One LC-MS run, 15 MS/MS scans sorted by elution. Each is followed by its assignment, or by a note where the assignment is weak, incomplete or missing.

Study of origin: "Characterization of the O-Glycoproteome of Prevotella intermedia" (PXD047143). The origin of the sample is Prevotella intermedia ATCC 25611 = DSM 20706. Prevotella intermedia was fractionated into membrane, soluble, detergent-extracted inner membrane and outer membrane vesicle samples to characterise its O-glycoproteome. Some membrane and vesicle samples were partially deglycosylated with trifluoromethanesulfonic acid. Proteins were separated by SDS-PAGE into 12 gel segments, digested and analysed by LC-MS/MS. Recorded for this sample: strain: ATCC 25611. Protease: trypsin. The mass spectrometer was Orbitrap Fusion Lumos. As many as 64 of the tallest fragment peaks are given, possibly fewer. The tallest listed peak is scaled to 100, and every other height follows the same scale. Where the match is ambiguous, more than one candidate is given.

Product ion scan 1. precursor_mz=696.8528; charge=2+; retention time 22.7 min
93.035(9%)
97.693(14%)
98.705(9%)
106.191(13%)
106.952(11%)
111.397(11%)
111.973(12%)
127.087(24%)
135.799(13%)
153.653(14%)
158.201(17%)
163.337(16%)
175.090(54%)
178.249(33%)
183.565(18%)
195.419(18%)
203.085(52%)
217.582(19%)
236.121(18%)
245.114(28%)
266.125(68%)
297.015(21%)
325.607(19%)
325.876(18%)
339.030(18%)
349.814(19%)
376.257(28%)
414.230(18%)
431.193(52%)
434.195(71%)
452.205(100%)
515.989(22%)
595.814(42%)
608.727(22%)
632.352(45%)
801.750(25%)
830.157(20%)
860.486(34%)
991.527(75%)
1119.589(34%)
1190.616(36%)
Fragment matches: 376.257 (y3) | 860.486 (y7) | 991.527 (y8) | 1119.589 (y9) | 1190.616 (y10) | 595.814 (y10++) | 203.085 (b2) | 175.090 (a2)
Peptide candidates:
* AMAQMQELNTKK 90%
Mods: none
Precursor mass error: +0.7 ppm
Intensity explained: 30%
Cleavages seen: 5 of 11

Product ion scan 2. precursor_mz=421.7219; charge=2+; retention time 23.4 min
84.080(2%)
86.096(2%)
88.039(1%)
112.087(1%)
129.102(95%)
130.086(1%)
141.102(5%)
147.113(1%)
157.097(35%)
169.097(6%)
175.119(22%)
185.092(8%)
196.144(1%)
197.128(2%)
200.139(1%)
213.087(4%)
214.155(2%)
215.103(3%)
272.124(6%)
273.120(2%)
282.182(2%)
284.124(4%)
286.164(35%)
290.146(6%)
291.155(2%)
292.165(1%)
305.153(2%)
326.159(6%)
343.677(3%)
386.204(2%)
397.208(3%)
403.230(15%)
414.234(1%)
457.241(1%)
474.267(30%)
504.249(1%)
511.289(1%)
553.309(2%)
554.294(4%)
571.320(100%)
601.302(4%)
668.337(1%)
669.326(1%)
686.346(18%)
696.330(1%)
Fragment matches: 175.119 (y1) | 290.146 (y2) | 403.230 (y3) | 474.267 (y4) | 571.320 (y5) | 286.164 (y5++) | 686.346 (y6) | 343.677 (y6++) | 157.097 (b2) | 272.124 (b3) | 273.120 (y2-NH3) | 386.204 (y3-NH3) | 457.241 (y4-NH3) | 553.309 (y5-H2O) | 554.294 (y5-NH3) | 669.326 (y6-NH3) | 129.102 (a2) | 141.102 (PA-CO internal) | 169.097 (PA internal) | 185.092 (DP-CO internal) | 213.087 (DP internal) | 215.103 (VD internal) | 282.182 (PAL internal) | 284.124 (DPA internal) | 397.208 (DPAL internal) | 86.096 (L/I immonium) | 88.039 (D immonium) | 112.087 (R-NH3 immonium)
Peptide candidates:
* GVDPALDR 99%
Mods: none
Precursor mass error: -0.2 ppm
Intensity explained: 93%
Cleavages seen: 6 of 7

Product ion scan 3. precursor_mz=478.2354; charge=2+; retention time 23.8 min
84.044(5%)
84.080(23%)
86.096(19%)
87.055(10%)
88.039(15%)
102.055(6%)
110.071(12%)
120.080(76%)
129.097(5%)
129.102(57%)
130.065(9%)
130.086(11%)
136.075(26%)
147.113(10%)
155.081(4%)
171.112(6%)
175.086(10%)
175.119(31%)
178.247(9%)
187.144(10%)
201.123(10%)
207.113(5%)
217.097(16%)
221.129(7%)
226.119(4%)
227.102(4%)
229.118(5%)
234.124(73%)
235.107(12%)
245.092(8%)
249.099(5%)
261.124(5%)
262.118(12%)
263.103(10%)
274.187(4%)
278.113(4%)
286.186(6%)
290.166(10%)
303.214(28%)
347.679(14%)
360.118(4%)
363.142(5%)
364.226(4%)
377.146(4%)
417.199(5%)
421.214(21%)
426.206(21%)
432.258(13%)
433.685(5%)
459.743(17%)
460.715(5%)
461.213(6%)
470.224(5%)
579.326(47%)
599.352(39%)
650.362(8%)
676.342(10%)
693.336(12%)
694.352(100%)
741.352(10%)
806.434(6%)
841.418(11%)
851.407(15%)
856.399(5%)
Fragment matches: 175.119 (y1) | 303.214 (y2) | 432.258 (y3) | 579.326 (y4) | 290.166 (y4++) | 694.352 (y5) | 347.679 (y5++) | 841.418 (y6) | 421.214 (y6++) | 262.118 (b2) | 377.146 (b3) | 286.186 (y2-NH3) | 676.342 (y5-H2O) | 245.092 (b2-NH3) | 360.118 (b3-NH3) | 87.055 (a1) | 234.124 (a2) | 235.107 (FD-CO internal) | 263.103 (FD internal) | 84.044 (E-H2O immonium) | 84.080 (K-NH3 immonium) | 88.039 (D immonium) | 102.055 (E immonium) | 120.080 (F immonium)
Peptide candidates:
* NFDFEKR 99%
Mods: none
Precursor mass error: +0.3 ppm
Intensity explained: 56%
Cleavages seen: 6 of 6

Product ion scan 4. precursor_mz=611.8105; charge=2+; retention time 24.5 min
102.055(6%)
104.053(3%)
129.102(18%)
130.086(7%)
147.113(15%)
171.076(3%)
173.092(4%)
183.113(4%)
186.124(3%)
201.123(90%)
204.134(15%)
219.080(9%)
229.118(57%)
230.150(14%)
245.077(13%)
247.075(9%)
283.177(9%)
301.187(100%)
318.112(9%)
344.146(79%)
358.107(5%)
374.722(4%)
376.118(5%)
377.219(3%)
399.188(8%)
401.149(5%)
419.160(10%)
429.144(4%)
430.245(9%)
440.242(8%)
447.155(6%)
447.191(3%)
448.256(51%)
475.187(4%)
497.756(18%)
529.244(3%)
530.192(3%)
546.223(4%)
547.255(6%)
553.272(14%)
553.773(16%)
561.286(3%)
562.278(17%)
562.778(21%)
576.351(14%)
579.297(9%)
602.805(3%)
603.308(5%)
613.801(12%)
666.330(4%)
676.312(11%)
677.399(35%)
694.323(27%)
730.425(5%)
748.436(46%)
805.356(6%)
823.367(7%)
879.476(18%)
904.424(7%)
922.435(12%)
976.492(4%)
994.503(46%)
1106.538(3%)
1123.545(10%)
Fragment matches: 147.113 (y1) | 204.134 (y2) | 301.187 (y3) | 448.256 (y4) | 576.351 (y5) | 677.399 (y6) | 748.436 (y7) | 374.722 (y7++) | 879.476 (y8) | 440.242 (y8++) | 994.503 (y9) | 497.756 (y9++) | 1123.545 (y10) | 562.278 (y10++) | 229.118 (b2) | 344.146 (b3) | 475.187 (b4) | 546.223 (b5) | 922.435 (b8) | 129.102 (y1-H2O) | 130.086 (y1-NH3) | 186.124 (y2-H2O) | 283.177 (y3-H2O) | 430.245 (y4-H2O) | 730.425 (y7-H2O) | 976.492 (y9-H2O) | 553.272 (y10-H2O++) | 904.424 (b8-H2O) | 201.123 (a2) | 447.191 (a4) | 602.805 (precursor-H2O++) | 173.092 (AT internal) | 219.080 (DM-CO internal) | 230.150 (TK internal) | 245.077 (ED internal) | 247.075 (DM internal) | 318.112 (DMA internal) | 358.107 (EDM-H2O internal) | 376.118 (EDM internal) | 377.219 (TKF internal) | 419.160 (DMAT internal) | 447.155 (EDMA internal) | 102.055 (E immonium) | 104.053 (M immonium) | 553.773 (y10-H2O++ isotope) | 562.778 (y10++ isotope) | 603.308 (precursor-H2O++ isotope)
Peptide candidates:
* VEDMATKFPGK 99%
Mods: none
Precursor mass error: +0.1 ppm
Intensity explained: 88%
Cleavages seen: 10 of 10

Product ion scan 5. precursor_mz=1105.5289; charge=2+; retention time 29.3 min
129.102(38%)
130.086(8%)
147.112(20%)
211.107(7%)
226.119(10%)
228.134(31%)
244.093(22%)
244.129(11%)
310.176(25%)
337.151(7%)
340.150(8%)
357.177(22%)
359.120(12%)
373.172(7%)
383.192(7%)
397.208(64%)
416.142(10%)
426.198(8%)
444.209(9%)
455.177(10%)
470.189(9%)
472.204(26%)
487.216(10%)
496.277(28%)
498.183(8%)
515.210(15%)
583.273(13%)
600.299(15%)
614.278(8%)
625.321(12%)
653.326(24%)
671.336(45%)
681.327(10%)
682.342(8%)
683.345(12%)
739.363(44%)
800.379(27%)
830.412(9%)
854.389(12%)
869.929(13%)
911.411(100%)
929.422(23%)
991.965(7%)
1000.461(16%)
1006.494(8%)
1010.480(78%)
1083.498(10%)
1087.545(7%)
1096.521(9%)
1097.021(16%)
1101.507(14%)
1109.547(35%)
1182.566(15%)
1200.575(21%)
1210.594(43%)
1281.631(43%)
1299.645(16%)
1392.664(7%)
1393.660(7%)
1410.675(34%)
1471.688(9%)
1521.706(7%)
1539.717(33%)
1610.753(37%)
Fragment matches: 147.112 (y1) | 310.176 (y2) | 397.208 (y3) | 496.277 (y4) | 625.321 (y5) | 739.363 (y6) | 854.389 (y7) | 911.411 (y8) | 1010.480 (y9) | 1109.547 (y10) | 1210.594 (y11) | 1281.631 (y12) | 1410.675 (y13) | 1539.717 (y14) | 1610.753 (y15) | 869.929 (y16++) | 991.965 (y18++) | 228.134 (b2) | 357.177 (b3) | 472.204 (b4) | 600.299 (b5) | 671.336 (b6) | 800.379 (b7) | 929.422 (b8) | 1000.461 (b9) | 1101.507 (b10) | 1200.575 (b11) | 1299.645 (b12) | 1471.688 (b14) | 129.102 (y1-H2O) | 130.086 (y1-NH3) | 1392.664 (y13-H2O) | 1393.660 (y13-NH3) | 1521.706 (y14-H2O) | 211.107 (b2-NH3) | 340.150 (b3-NH3) | 455.177 (b4-NH3) | 583.273 (b5-NH3) | 653.326 (b6-H2O) | 1083.498 (b10-H2O) | 1182.566 (b11-H2O) | 444.209 (a4) | 1096.521 (precursor-H2O++) | 1097.021 (precursor-NH3++) | 244.093 (NE internal) | 244.129 (DK internal) | 359.120 (NED internal) | 373.172 (EDK internal) | 416.142 (GDNE internal) | 487.216 (NEDK internal)
Peptide candidates:
* LNEDKAEEATVVGDNEVSYK 99%
Mods: none
Precursor mass error: +2.1 ppm
Intensity explained: 90%
Cleavages seen: 18 of 19

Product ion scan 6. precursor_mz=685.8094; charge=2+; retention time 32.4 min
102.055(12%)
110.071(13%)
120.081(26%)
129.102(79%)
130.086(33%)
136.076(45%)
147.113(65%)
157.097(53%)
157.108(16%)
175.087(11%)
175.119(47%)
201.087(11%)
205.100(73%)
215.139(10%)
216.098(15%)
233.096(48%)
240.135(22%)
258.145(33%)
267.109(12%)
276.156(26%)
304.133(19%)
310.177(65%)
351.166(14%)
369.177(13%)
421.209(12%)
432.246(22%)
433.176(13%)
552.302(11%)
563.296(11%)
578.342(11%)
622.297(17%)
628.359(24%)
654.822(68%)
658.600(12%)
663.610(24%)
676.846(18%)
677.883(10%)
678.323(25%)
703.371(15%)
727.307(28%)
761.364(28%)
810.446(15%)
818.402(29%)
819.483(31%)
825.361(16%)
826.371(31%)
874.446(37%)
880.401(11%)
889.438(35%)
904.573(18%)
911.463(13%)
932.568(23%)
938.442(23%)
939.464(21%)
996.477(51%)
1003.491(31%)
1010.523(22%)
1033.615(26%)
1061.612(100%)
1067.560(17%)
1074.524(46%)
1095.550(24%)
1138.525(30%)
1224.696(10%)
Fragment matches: 175.119 (y1) | 563.296 (y4) | 678.323 (y5) | 825.361 (y6) | 938.442 (y7) | 1138.525 (y9) | 233.096 (b2) | 304.133 (b3) | 433.176 (b4) | 157.108 (y1-H2O) | 761.364 (y6-CH4SO) | 874.446 (y7-CH4SO) | 1003.491 (y8-CH4SO) | 1074.524 (y9-CH4SO) | 205.100 (a2) | 102.055 (E immonium)
Peptide candidates:
* TMAELM[Oxidation]DM[Oxidation]LQR 99%
Mods: oxidation on M6 and oxidation on M8
Precursor mass error: +0.2 ppm
Intensity explained: 27%
Cleavages seen: 7 of 10
Probably co-isolated: RPPLNLQLEYK, 2+, precursor 685.89. Ions: 147.113 (y1) | 310.177 (y2) | 552.302 (y4) | 578.342 (b5) | 819.483 (b7) | 932.568 (b8) | 1061.612 (b9)

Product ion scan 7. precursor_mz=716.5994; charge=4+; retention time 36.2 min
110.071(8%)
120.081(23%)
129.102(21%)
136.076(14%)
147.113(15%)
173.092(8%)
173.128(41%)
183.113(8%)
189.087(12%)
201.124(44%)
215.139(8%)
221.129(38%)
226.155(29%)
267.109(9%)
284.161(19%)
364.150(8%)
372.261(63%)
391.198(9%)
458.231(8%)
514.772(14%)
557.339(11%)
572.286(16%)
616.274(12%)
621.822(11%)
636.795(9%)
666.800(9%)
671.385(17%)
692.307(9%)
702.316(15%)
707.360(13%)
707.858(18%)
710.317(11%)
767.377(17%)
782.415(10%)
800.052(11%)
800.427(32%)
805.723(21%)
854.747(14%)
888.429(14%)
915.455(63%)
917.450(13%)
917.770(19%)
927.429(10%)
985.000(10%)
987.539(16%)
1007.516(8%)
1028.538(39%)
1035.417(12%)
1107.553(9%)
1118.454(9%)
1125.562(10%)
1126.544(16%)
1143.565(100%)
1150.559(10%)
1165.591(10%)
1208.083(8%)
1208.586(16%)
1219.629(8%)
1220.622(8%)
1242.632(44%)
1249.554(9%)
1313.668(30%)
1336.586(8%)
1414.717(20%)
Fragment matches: 147.113 (y1) | 372.261 (y3) | 557.339 (y5) | 671.385 (y6) | 800.427 (y7) | 915.455 (y8) | 458.231 (y8++) | 1028.538 (y9) | 514.772 (y9++) | 1143.565 (y10) | 572.286 (y10++) | 1242.632 (y11) | 621.822 (y11++) | 1313.668 (y12) | 1414.717 (y13) | 707.858 (y13++) | 1150.559 (y22++) | 767.377 (y22+++) | 1208.083 (y23++) | 805.723 (y23+++) | 854.747 (y24+++) | 888.429 (y25+++) | 201.124 (b2) | 1336.586 (b13) | 129.102 (y1-H2O) | 782.415 (y7-H2O) | 1125.562 (y10-H2O) | 1126.544 (y10-NH3) | 183.113 (b2-H2O) | 284.161 (b3-H2O) | 173.128 (a2) | 173.092 (TA internal) | 189.087 (ST internal) | 215.139 (TL internal) | 226.155 (PK internal) | 364.150 (TFD internal) | 110.071 (H immonium) | 120.081 (F immonium) | 1208.586 (y23++ isotope)
Peptide candidates:
* ISTFDSGSTHAMTLTAVDLDENGQPKK 99%
Mods: none
Precursor mass error: -0.7 ppm
Intensity explained: 74%
Cleavages seen: 16 of 26

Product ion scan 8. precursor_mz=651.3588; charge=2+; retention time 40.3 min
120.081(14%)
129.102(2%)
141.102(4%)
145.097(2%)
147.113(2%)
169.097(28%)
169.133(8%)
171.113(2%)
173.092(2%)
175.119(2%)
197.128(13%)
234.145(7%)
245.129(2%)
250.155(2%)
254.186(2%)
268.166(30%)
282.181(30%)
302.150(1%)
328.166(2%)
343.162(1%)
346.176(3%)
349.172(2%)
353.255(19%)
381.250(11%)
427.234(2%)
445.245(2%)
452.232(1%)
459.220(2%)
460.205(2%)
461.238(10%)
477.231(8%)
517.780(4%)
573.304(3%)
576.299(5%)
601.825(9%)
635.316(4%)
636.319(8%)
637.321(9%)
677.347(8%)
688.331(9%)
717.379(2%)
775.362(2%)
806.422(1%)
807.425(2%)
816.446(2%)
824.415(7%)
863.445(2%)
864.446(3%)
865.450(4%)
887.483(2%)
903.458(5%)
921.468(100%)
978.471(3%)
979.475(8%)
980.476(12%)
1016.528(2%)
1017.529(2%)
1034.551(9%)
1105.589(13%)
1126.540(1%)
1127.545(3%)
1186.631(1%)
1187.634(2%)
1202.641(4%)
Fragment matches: 147.113 (y1) | 234.145 (y2) | 349.172 (y3) | 477.231 (y4) | 576.299 (y5) | 677.347 (y6) | 824.415 (y7) | 921.468 (y8) | 461.238 (y8++) | 1034.551 (y9) | 517.780 (y9++) | 1105.589 (y10) | 1202.641 (y11) | 601.825 (y11++) | 197.128 (b2) | 268.166 (b3) | 381.250 (b4) | 129.102 (y1-H2O) | 459.220 (y4-H2O) | 460.205 (y4-NH3) | 903.458 (y8-H2O) | 452.232 (y8-H2O++) | 1017.529 (y9-NH3) | 250.155 (b3-H2O) | 169.133 (a2) | 353.255 (a4) | 141.102 (PA-CO internal) | 169.097 (PA internal) | 245.129 (PF internal) | 282.181 (PAL internal) | 328.166 (PFT-H2O internal) | 343.162 (VQD internal) | 346.176 (PFT internal) | 445.245 (PFTV internal) | 573.304 (PFTVQ internal) | 688.331 (PFTVQD internal) | 120.081 (F immonium)
Peptide candidates:
* VPALPFTVQDSK 99%
Mods: none
Precursor mass error: +0.3 ppm
Intensity explained: 82%
Cleavages seen: 11 of 11

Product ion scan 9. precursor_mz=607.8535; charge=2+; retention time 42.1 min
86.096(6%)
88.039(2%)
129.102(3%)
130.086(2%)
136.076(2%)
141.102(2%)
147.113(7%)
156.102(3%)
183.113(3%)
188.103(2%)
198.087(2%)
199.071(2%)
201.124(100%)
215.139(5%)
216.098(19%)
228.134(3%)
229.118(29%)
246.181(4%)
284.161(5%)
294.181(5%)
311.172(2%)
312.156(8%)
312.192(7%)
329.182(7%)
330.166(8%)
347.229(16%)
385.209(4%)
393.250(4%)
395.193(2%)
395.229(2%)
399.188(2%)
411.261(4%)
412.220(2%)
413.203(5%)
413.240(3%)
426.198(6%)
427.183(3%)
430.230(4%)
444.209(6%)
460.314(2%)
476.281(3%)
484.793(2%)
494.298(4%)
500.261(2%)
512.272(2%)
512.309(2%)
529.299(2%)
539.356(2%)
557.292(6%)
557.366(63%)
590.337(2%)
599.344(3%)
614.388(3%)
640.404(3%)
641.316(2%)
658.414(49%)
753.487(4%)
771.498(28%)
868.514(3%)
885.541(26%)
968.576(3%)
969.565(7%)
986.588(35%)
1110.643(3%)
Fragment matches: 147.113 (y1) | 246.181 (y2) | 347.229 (y3) | 460.314 (y4) | 557.366 (y5) | 658.414 (y6) | 771.498 (y7) | 885.541 (y8) | 986.588 (y9) | 229.118 (b2) | 330.166 (b3) | 444.209 (b4) | 557.292 (b5) | 129.102 (y1-H2O) | 130.086 (y1-NH3) | 539.356 (y5-H2O) | 640.404 (y6-H2O) | 753.487 (y7-H2O) | 868.514 (y8-NH3) | 968.576 (y9-H2O) | 969.565 (y9-NH3) | 484.793 (y9-H2O++) | 312.156 (b3-H2O) | 426.198 (b4-H2O) | 427.183 (b4-NH3) | 641.316 (b6-NH3) | 88.039 (a1) | 201.124 (a2) | 529.299 (a5) | 599.344 (precursor-NH3++) | 188.103 (TN-CO internal) | 198.087 (TN-H2O internal) | 215.139 (IT internal) | 216.098 (TN internal) | 228.134 (NL internal) | 294.181 (LTP-H2O internal) | 311.172 (ITN-H2O internal) | 312.192 (LTP internal) | 329.182 (ITN internal) | 411.261 (PITV internal) | 413.240 (TPIT internal) | 430.230 (TNLT internal) | 86.096 (L/I immonium)
Peptide candidates:
* DITNLTPITVK 95%
Mods: none
Precursor mass error: +0.5 ppm
Intensity explained: 90%
Cleavages seen: 9 of 10

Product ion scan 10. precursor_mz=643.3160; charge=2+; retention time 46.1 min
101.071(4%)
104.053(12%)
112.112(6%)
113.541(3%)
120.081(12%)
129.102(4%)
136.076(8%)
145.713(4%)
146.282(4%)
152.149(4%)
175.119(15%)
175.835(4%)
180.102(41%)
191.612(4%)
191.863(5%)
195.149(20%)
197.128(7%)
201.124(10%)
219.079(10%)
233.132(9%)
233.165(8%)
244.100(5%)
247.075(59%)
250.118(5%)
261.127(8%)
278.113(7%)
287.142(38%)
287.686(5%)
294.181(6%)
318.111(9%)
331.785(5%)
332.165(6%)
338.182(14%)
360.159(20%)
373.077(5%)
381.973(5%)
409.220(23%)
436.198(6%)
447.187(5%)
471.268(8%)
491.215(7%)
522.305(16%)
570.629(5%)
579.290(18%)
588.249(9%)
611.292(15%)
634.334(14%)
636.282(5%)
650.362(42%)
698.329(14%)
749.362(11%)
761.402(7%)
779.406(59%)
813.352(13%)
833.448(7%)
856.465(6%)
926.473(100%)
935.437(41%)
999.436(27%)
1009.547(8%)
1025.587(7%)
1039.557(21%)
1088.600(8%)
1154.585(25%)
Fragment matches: 175.119 (y1) | 338.182 (y2) | 409.220 (y3) | 522.305 (y4) | 650.362 (y5) | 779.406 (y6) | 926.473 (y7) | 1039.557 (y8) | 1154.585 (y9) | 247.075 (b2) | 360.159 (b3) | 761.402 (y6-H2O) | 219.079 (a2) | 332.165 (a3) | 101.071 (Q immonium) | 104.053 (M immonium) | 120.081 (F immonium) | 136.076 (Y immonium)
Peptide candidates:
* MDIFEQIAYR 99%
Mods: none
Precursor mass error: +0.1 ppm
Intensity explained: 49%
Cleavages seen: 9 of 9

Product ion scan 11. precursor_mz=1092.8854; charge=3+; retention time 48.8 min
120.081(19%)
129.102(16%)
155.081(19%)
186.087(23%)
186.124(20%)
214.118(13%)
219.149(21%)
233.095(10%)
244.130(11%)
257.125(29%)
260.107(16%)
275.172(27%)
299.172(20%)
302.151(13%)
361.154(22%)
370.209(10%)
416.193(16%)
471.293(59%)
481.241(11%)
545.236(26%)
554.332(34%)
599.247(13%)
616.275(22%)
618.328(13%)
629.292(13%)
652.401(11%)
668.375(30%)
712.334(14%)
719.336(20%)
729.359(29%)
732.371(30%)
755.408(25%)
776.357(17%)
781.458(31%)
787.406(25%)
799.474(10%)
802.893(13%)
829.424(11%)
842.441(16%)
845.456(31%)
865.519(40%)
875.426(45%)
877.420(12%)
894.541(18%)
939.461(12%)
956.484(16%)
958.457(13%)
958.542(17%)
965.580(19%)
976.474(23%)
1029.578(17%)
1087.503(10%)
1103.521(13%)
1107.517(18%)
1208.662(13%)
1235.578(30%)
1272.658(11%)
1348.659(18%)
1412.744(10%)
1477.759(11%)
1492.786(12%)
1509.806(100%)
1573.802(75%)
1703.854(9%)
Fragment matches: 275.172 (y3) | 471.293 (y5) | 618.328 (y6) | 732.371 (y7) | 845.456 (y8) | 958.542 (y9) | 1029.578 (y10) | 1272.658 (y12) | 1573.802 (y15) | 787.406 (y15++) | 719.336 (b6) | 776.357 (b7) | 875.426 (b8) | 976.474 (b9) | 1107.517 (b10) | 1235.578 (b11) | 1348.659 (b12) | 802.893 (b15++) | 1703.854 (b16) | 129.102 (y1-H2O) | 554.332 (y6-CH4SO) | 668.375 (y7-CH4SO) | 781.458 (y8-CH4SO) | 894.541 (y9-CH4SO) | 965.580 (y10-CH4SO) | 1208.662 (y12-CH4SO) | 1509.806 (y15-CH4SO) | 755.408 (y15-CH4SO++) | 956.484 (y19-NH3++) | 958.457 (b9-H2O) | 219.149 (a2) | 155.081 (PG internal) | 186.087 (GQ internal) | 233.095 (TM internal) | 244.130 (DK internal) | 257.125 (GQA internal) | 260.107 (MQ internal) | 299.172 (QIG internal) | 302.151 (PGF internal) | 361.154 (TMQ internal) | 370.209 (IGQA internal) | 416.193 (PGFN internal) | 545.236 (PGFNE internal) | 616.275 (PGFNEA internal) | 120.081 (F immonium)
Peptide candidates:
* VFDKNDGVTMQIGQAVPGFNEALLNM[Oxidation]PVGAK 99%
Mods: oxidation on M26
Precursor mass error: +0.8 ppm
Intensity explained: 80%
Cleavages seen: 17 of 30

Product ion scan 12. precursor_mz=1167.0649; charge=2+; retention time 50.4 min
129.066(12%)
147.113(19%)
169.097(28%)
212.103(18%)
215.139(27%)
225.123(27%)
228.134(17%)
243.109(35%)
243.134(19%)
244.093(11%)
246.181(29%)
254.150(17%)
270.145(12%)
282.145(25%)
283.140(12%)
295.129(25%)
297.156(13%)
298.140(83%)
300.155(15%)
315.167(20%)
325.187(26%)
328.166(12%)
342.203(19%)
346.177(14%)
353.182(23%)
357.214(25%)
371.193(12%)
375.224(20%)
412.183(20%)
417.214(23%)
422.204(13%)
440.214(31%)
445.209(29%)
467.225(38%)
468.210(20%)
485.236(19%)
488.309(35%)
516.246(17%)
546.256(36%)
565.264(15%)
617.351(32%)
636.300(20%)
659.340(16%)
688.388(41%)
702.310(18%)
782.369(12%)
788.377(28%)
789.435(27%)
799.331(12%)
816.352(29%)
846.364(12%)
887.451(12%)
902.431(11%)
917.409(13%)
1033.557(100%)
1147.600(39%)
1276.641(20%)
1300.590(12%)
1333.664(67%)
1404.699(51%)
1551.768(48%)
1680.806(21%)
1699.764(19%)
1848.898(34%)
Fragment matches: 147.113 (y1) | 246.181 (y2) | 375.224 (y3) | 488.309 (y4) | 617.351 (y5) | 688.388 (y6) | 789.435 (y7) | 1033.557 (y9) | 1147.600 (y10) | 1276.641 (y11) | 1333.664 (y12) | 1404.699 (y13) | 1551.768 (y14) | 1680.806 (y15) | 1848.898 (y17) | 243.134 (b2) | 300.155 (b3) | 371.193 (b4) | 485.236 (b5) | 782.369 (b8) | 1300.590 (b13) | 357.214 (y3-H2O) | 225.123 (b2-H2O) | 282.145 (b3-H2O) | 353.182 (b4-H2O) | 467.225 (b5-H2O) | 468.210 (b5-NH3) | 565.264 (b6-NH3) | 636.300 (b7-NH3) | 1699.764 (b17-NH3) | 215.139 (a2) | 129.066 (GA internal) | 169.097 (PA internal) | 212.103 (NP internal) | 243.109 (GAN internal) | 244.093 (EN internal) | 283.140 (ANP internal) | 298.140 (PAE internal) | 328.166 (PFT-H2O internal) | 342.203 (IEV internal) | 346.177 (PFT internal) | 412.183 (NPAE internal) | 417.214 (PFTA internal) | 445.209 (PAEF internal) | 516.246 (PAEFA internal) | 546.256 (PFTAE internal) | 659.340 (PFTAEI internal)
Peptide candidates:
* ELGANPAEFAGENPFTAEIEVK 99%
Mods: none
Precursor mass error: -3.0 ppm
Intensity explained: 81%
Cleavages seen: 18 of 21

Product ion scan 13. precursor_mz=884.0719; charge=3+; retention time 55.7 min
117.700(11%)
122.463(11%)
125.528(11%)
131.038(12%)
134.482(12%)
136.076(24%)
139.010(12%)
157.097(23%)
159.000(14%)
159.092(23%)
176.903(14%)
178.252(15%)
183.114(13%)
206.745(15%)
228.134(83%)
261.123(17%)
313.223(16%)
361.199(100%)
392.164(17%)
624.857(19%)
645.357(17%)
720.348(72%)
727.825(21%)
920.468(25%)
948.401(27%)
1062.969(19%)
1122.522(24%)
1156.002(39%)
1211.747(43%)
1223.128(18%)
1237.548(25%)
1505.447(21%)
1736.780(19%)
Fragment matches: 361.199 (y2) | 720.348 (y5) | 920.468 (y7) | 1122.522 (y9) | 1237.548 (y10) | 948.401 (y15++) | 157.097 (b2) | 228.134 (b3) | 136.076 (Y immonium) | 159.092 (W immonium)
Peptide candidates:
* VGAIWLDGYWDHDSDSIPFDWR 90%
Mods: none
Precursor mass error: +0.5 ppm
Intensity explained: 51%
Cleavages seen: 8 of 21

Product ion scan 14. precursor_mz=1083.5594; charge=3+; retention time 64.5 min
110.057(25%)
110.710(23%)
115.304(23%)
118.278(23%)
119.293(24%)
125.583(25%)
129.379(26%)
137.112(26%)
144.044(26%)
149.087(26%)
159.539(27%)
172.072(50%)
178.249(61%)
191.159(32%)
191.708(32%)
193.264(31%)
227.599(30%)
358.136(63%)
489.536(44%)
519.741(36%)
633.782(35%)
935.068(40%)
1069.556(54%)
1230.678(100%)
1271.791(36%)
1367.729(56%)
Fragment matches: 1230.678 (y11) | 1367.729 (y12) | 1069.556 (y19++) | 172.072 (b2) | 358.136 (b4)
Peptide candidates:
* NGADILDVAIEPLSWGMVHPDLISVQSMLK 60%
* another sequence or form 40%

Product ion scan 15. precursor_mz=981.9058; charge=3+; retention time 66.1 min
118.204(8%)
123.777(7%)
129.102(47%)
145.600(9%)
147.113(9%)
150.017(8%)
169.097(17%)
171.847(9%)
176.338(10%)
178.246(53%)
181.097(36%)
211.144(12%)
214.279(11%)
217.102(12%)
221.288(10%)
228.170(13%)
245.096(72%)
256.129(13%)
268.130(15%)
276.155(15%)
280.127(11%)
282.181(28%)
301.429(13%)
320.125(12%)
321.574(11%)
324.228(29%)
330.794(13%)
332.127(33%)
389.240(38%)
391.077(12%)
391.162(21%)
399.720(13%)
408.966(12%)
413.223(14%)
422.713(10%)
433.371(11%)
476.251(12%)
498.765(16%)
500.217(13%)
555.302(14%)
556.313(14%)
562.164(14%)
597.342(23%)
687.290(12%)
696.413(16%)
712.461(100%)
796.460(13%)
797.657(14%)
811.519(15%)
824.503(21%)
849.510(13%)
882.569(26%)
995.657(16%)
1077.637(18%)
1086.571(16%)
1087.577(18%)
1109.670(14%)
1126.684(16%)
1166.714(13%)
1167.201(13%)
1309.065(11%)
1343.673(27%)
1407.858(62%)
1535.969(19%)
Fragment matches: 147.113 (y1) | 276.155 (y2) | 389.240 (y3) | 712.461 (y6) | 811.519 (y7) | 882.569 (y8) | 995.657 (y9) | 1126.684 (y10) | 1407.858 (y13) | 1535.969 (y14) | 1109.670 (y21++) | 245.096 (b2) | 332.127 (b3) | 500.217 (b5) | 129.102 (y1-H2O) | 181.097 (b2-CH4SO) | 268.130 (b3-CH4SO) | 217.102 (a2) | 256.129 (SPA internal) | 282.181 (PAI internal) | 324.228 (PLI internal) | 413.223 (PALM internal) | 597.342 (PALMIA internal)
Peptide candidates:
* M[Oxidation]PSPAIIAQALAEVKPALMIAVPLIIEK 99%
Mods: oxidation on M1
Precursor mass error: +0.1 ppm
Intensity explained: 53%
Cleavages seen: 14 of 27